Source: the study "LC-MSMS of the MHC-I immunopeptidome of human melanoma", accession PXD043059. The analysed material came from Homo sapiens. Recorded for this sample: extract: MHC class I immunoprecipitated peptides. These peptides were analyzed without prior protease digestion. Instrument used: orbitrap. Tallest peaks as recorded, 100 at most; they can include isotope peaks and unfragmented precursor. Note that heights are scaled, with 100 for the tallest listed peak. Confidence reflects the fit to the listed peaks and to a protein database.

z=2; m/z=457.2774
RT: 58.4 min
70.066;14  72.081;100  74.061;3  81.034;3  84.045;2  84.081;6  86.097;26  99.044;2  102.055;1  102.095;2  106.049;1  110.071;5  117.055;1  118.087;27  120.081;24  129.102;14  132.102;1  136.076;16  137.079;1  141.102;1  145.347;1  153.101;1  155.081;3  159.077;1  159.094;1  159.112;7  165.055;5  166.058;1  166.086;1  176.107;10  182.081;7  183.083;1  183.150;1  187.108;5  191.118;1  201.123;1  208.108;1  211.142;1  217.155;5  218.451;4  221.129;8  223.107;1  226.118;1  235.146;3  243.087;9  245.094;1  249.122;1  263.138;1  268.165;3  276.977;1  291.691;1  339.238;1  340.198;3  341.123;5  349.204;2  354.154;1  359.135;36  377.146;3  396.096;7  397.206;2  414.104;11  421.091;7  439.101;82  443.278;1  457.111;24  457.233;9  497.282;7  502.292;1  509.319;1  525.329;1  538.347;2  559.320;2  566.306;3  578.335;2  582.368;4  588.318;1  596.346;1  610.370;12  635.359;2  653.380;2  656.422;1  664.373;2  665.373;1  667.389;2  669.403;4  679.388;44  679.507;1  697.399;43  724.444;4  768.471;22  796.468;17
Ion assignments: 118.087 = y1 +V, 217.155 = y2 +V, 497.282 = b5, 610.370 = b6 +I, 697.399 = b7 +S, 349.204 = b7^2, 796.468 = b8 +V, 679.388 = b7-18, 340.198 = b7-18^2, 74.061 = a1, 582.368 = a6, 669.403 = a7, 768.471 = a8, 159.112 = int(SV-28), 187.108 = int(SV), 201.123 = int(IS), 509.319 = int(PRAAI), 70.066 = imm(P), 72.081 = imm(V), 86.097 = imm(L/I)
Leading candidate: TPRAAISVV (confidence 90%)
Formula: C40H72N12O12 | Share of listed intensity explained: 49% | Backbone bonds with an ion: 4 of 8 | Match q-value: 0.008 | Source protein: Tyrosine-protein kinase Mer (MERTK, Q12866) | Location: 907-915 | Organism: Homo sapiens | Order not shown by the fragments: T1-A5